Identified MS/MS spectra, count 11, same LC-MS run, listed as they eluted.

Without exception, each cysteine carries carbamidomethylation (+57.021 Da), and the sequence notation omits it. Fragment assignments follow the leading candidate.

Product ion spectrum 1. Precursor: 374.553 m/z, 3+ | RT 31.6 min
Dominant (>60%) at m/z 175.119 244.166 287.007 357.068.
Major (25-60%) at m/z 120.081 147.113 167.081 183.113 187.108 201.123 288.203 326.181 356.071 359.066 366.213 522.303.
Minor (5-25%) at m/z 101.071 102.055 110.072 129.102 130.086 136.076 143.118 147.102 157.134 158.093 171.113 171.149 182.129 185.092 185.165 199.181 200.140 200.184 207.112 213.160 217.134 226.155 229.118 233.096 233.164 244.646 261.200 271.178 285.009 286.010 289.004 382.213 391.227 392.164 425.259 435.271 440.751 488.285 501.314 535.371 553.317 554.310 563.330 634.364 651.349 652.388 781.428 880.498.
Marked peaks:
175.119,y1
288.203,y2
781.428,y6
652.388,y5
553.317,y4
488.285,y8-H2O²⁺
101.071,a2
110.072,H immonium
425.259,y3
158.093,y1-NH3
102.055,E immonium
382.213,y6-H2O²⁺
271.178,y2-NH3
880.498,y7
440.751,y7²⁺
Rank 1: AGIVEVQHLR
Confidence: very strong, 99%
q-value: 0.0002 | Source protein: EF-hand domain-containing protein (CHLRE_16g693204v5, A0A2K3CSE6) | Protein's organism: Chlamydomonas reinhardtii | Precursor neutral mass: 1120.637 Da | Order not shown by the fragments: A1-I3

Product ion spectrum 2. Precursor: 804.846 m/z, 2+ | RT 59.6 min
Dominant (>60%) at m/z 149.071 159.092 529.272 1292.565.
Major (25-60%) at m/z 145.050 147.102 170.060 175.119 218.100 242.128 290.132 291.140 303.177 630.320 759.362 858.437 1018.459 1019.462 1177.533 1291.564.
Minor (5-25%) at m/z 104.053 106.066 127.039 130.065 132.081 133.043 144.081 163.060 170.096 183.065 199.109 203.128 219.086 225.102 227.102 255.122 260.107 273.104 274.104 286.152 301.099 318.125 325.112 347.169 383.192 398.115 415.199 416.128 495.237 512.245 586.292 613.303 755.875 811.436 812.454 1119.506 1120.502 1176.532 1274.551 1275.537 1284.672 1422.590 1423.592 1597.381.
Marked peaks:
159.092,W immonium
529.272,y4
290.132,a2
759.362,y6
630.320,y5
303.177,y2
1019.462,y8 13C
1018.459,y8
1291.564,y11
1177.533,y10 13C
175.119,y1
858.437,y7
1176.532,y10
512.245,y4-NH3
1423.592,y12 13C
415.199,y3-NH3
1120.502,y9 13C
227.102,int. PE
318.125,b2
133.043,C(cam) immonium
1119.506,y9
286.152,y2-NH3
104.053,M immonium
1422.590,y12
260.107,int. CV
199.109,int. TP
274.104,int. DGT
Rank 1: WMDGTCVETPEQR
Confidence: very strong, 99%
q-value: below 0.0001 | Precursor neutral mass: 1607.677 Da | Order not shown by the fragments: P10-E11

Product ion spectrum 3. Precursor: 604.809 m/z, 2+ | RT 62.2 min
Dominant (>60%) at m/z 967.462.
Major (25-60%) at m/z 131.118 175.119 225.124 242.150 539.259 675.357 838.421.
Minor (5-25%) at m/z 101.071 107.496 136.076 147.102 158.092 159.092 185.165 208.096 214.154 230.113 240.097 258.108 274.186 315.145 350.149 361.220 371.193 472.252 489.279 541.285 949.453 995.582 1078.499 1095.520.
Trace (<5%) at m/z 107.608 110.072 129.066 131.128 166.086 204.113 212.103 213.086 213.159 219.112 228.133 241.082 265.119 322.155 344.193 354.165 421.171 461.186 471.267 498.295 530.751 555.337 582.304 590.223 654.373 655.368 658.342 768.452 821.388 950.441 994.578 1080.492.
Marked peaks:
967.462,y7
838.421,y6
242.150,b2
675.357,y5
175.119,y1
539.259,y8-H2O²⁺
225.124,b2-NH3
159.092,W immonium
489.279,y4
1078.499,y8-NH3
361.220,y3
136.076,Y immonium
1095.520,y8
371.193,b3
258.108,int. QE
949.453,y7-H2O
230.113,int. QE-CO
472.252,y4-NH3
274.186,y2
315.145,int. WQ
214.154,a2
240.097,int. QE-H2O
101.071,Q immonium
350.149,int. YW
158.092,y1-NH3
950.441,y7-NH3
421.171,int. QEY
344.193,y3-NH3
322.155,int. YW-CO
354.165,b3-NH3
821.388,y6-NH3
471.267,y4-H2O
Rank 1: IQEYWQSVR
Confidence: very strong, 99%
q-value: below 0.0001 | Source protein: Meiosis-specific nuclear structural protein 1 (CHLRE_17g737100v5, A0A2K3CRG7) | Protein's organism: Chlamydomonas reinhardtii | Precursor neutral mass: 1207.603 Da | Order not shown by the fragments: none

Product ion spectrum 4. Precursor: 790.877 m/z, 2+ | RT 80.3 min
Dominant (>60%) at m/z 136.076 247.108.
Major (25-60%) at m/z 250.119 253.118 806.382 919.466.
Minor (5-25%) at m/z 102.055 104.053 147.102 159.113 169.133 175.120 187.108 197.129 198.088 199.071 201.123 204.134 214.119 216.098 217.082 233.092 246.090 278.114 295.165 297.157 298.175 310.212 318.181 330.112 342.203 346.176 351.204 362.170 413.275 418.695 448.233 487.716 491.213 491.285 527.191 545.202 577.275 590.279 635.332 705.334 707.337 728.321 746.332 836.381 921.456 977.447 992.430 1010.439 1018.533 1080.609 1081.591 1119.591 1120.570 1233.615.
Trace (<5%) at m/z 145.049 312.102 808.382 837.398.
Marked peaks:
919.466,y7
806.382,y6
1018.533,y8
104.053,M immonium
175.120,y1
1119.591,y9
199.071,b2-H2O
705.334,y5
330.112,b3-H2O
545.202,b5-H2O
1233.615,y10
102.055,a1
217.082,b2
577.275,y4
448.233,y3
Rank 1: ESMNTVLTQECIR
Confidence: very strong, 99%
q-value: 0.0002 | Source protein: Uncharacterized protein (CHLRE_09g392282v5, A0A2K3DE97) | Protein's organism: Chlamydomonas reinhardtii | Precursor neutral mass: 1579.739 Da | Order not shown by the fragments: E1-S2, C11-I12

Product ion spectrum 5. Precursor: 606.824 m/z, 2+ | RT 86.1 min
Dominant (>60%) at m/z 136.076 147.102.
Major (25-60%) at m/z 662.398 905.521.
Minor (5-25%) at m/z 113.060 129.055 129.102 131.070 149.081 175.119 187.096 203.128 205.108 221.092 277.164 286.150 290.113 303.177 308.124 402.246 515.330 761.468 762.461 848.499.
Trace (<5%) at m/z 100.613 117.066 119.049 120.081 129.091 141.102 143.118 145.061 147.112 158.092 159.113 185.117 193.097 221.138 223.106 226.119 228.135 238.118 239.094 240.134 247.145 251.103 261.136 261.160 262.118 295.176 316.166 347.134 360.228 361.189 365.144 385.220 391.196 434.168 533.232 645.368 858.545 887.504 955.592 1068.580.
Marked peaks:
136.076,Y immonium
662.398,y5
905.521,y8
848.499,y7
515.330,y4
175.119,y1
761.468,y6
290.113,b3-H2O
402.246,y3
303.177,y2
286.150,y2-NH3
221.092,int. YG
308.124,b3
223.106,int. SY-CO
120.081,F immonium
145.061,b2
887.504,y8-H2O
117.066,a2
1068.580,y9
385.220,y3-NH3
434.168,b5-H2O
360.228,int. VFL
347.134,b4-H2O
261.160,int. FL
193.097,int. YG-CO
247.145,int. VF
365.144,b4
158.092,y1-NH3
228.135,int. VQ
645.368,y5-NH3
533.232,b6-H2O
251.103,int. SY
391.196,int. GSVF
Rank 1: GSYGSVFLVQR
Confidence: very strong, 99%
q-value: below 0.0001 | Source protein: non-specific serine/threonine protein kinase (CHLRE_12g560350v5, A0A2K3D5H6) | Protein's organism: Chlamydomonas reinhardtii | Precursor neutral mass: 1211.633 Da | Order not shown by the fragments: G1-S2

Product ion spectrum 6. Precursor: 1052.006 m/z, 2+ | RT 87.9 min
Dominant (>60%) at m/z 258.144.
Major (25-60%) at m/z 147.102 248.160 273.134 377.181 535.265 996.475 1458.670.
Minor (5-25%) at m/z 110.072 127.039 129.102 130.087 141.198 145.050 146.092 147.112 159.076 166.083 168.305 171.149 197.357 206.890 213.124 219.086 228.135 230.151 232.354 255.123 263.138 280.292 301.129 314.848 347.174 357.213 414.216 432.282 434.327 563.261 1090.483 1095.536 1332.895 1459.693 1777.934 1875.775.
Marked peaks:
258.144,b3
248.160,y2
996.475,y8
357.213,b4
147.112,y1
129.102,y1-H2O
230.151,a3
159.076,b2
1090.483,b10-NH3
1095.536,y9
110.072,H immonium
432.282,y4
130.087,y1-NH3
Rank 1: SAVVQCPEHVFCEQAITK
Confidence: strong, 90%
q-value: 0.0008 | Precursor neutral mass: 2101.997 Da | Order not shown by the fragments: S1-A2, Q5-H9, F11-Q14, A15-I16

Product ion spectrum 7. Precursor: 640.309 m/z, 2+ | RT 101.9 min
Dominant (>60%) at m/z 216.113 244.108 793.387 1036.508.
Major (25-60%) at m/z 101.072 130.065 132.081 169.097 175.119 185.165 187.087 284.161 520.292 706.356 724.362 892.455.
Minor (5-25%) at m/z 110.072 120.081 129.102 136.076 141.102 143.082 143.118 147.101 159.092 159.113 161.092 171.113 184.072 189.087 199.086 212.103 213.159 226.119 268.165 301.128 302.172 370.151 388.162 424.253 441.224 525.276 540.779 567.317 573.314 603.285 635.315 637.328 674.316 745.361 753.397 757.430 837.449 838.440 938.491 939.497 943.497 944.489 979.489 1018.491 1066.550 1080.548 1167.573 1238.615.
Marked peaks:
793.387,y7
1036.508,y10
216.113,a2
244.108,b2
175.119,y1
520.292,y4
892.455,y8
706.356,y6
603.285,y11-NH3²⁺
979.489,y9
159.092,W immonium
635.315,y5
370.151,b4-H2O
301.128,b3
1018.491,y10-H2O
388.162,b4
Rank 1: GWGSVSADMLTR
Confidence: very strong, 99%
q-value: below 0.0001 | Source protein: AAA+ ATPase domain-containing protein (CHLRE_17g747247v5, A0A2K3CS49) | Protein's organism: Chlamydomonas reinhardtii | Precursor neutral mass: 1278.603 Da | Order not shown by the fragments: G1-W2, M9-T11
Probable second peptide in the scan: VLQTISSFVER [z=2] - b2 213.159, y5 637.328, y6 724.362, y7 837.449, y8 938.491, y9 1066.550

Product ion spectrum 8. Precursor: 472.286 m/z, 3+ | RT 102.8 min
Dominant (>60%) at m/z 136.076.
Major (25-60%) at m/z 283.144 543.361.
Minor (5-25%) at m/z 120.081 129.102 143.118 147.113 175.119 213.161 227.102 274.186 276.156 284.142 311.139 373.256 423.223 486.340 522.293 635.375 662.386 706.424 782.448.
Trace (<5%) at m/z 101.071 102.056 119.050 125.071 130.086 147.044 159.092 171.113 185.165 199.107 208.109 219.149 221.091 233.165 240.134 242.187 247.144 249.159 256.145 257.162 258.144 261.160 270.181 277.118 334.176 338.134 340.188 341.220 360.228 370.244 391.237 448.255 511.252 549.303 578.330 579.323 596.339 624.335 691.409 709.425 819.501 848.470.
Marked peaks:
136.076,Y immonium
543.361,y5
373.256,y3
175.119,y1
706.424,y6
274.186,y2
486.340,y4
213.161,int. LV
227.102,int. PE
143.118,int. GL-CO
370.244,b3
257.162,y2-NH3
185.165,int. LV-CO
242.187,b2
270.181,int. GLV
596.339,b5
340.188,int. PEL
709.425,b6
101.071,Q immonium
102.056,E immonium
171.113,int. GL
819.501,y7
334.176,int. LYG
691.409,b6-H2O
199.107,int. PE-CO
578.330,b5-H2O
221.091,int. YG
Rank 1: LKQPELYGLVVR
Confidence: very strong, 99%
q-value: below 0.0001 | Source protein: Uncharacterized protein (CHLRE_01g025400v5, A0A2K3E6E5) | Protein's organism: Chlamydomonas reinhardtii | Precursor neutral mass: 1413.836 Da | Order not shown by the fragments: L1-K2, P4-E5
Probable second peptide in the scan: YFIVFEK [z=2] - y1 147.113, y2 276.156, b2 311.139, y3 423.223, y4 522.293, y5 635.375, y6 782.448

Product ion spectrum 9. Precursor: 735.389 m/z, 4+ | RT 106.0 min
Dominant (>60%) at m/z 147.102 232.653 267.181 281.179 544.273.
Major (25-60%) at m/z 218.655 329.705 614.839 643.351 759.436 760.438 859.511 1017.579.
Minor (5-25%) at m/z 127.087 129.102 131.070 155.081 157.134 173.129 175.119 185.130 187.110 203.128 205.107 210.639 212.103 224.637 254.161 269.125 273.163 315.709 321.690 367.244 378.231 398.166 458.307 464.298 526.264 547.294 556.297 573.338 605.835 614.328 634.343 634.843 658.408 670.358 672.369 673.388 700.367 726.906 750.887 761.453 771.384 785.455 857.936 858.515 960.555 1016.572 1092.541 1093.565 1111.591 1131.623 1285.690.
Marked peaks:
544.273,y5
232.653,b4²⁺
281.179,b5²⁺
329.705,b6²⁺
464.298,b4
672.369,y6
175.119,b3-H2O²⁺
367.244,b3
785.455,y7
750.887,y14²⁺
129.102,y1-H2O
269.125,int. PGN
1111.591,b11
547.294,b11-H2O²⁺
526.264,y5-H2O
556.297,b11²⁺
658.408,b6
857.936,y16²⁺
670.358,b13²⁺
1092.541,y21²⁺
398.166,int. PGNE
700.367,y13²⁺
378.231,b7²⁺
Rank 1: IPRPPPPPDGSIDVTADNSNILKPGNEK
Confidence: strong, 90%
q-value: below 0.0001 | Source protein: Radial spoke protein 17 (RSP17, Q27YT8) | Protein's organism: Chlamydomonas reinhardtii | Precursor neutral mass: 2937.527 Da | Order not shown by the fragments: I1-R3, P8-S11, A16-I21, P24-K28
Probable second peptide in the scan: LAGPNGTVSVDALVR [z=2] - b2 185.130, y4 458.307, y5 573.338, y7 759.436, y10 1016.572

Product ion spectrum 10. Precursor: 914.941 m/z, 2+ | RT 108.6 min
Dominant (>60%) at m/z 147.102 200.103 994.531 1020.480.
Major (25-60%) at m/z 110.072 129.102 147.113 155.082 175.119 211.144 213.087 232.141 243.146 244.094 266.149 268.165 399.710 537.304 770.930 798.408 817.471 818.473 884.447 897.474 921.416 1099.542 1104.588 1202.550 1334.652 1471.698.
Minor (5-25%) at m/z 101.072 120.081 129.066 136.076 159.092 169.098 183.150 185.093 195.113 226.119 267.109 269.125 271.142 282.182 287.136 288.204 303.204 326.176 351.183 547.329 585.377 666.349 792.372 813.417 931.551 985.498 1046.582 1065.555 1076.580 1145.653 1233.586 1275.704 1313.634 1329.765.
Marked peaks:
200.103,b3
1099.542,y10
537.304,y5
147.113,y1
129.102,y1-H2O
884.447,y8
243.146,a4
1471.698,y14
1313.634,y12
666.349,y6
813.417,y7
271.142,b4
101.072,a2
120.081,F immonium
269.125,int. NTA-H2O
303.204,y3
129.066,b2
985.498,y9
287.136,int. NTA
Rank 1: AGAASGTDVNTAFESFGVK
Confidence: very strong, 99%
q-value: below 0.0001 | Source protein: Uncharacterized protein (CHLRE_01g034500v5, A0A2K3E742) | Protein's organism: Chlamydomonas reinhardtii | Precursor neutral mass: 1827.867 Da | Order not shown by the fragments: A1-G2, G6-T7, D8-V9, S15-F16, G17-V18

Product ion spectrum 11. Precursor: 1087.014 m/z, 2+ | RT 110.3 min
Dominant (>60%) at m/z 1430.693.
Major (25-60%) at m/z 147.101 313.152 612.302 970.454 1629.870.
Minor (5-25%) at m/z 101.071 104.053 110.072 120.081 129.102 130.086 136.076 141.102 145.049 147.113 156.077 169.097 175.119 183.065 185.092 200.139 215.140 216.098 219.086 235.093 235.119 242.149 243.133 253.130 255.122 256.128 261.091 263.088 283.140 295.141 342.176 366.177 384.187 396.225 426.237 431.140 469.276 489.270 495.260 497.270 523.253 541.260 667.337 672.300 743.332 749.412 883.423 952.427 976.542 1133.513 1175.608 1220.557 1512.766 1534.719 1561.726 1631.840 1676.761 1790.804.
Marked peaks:
1430.693,y13
612.302,b6
970.454,y9
313.152,int. PSQ
169.097,b2
1676.761,y15
1220.557,y11
1561.726,y14
295.141,int. PSQ-H2O
141.102,a2
384.187,b4
426.237,int. PSQL
541.260,int. PSQLD
175.119,y1
497.270,b5
1133.513,y10
101.071,Q immonium
883.423,y8
242.149,int. QL
469.276,a5
216.098,int. SQ
104.053,M immonium
366.177,b4-H2O
743.332,b7
185.092,int. PS
672.300,int. PSQLDM
136.076,Y immonium
256.128,b3
120.081,F immonium
Rank 1: APSQLDMPLSYSSSSQAFTR
Confidence: very strong, 99%
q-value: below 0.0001 | Source protein: Uncharacterized protein (CHLRE_12g485000v5, A8JHR6) | Protein's organism: Chlamydomonas reinhardtii | Precursor neutral mass: 2172.013 Da | Order not shown by the fragments: A1-P2, P8-L9, S13-T19

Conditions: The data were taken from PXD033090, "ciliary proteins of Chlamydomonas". Organism: Chlamydomonas reinhardtii. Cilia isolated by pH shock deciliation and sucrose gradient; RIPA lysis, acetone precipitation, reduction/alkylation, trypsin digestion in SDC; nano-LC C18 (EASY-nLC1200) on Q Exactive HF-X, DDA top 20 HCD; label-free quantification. Cleavage enzyme: trypsin. Method used for fragmentation: HCD.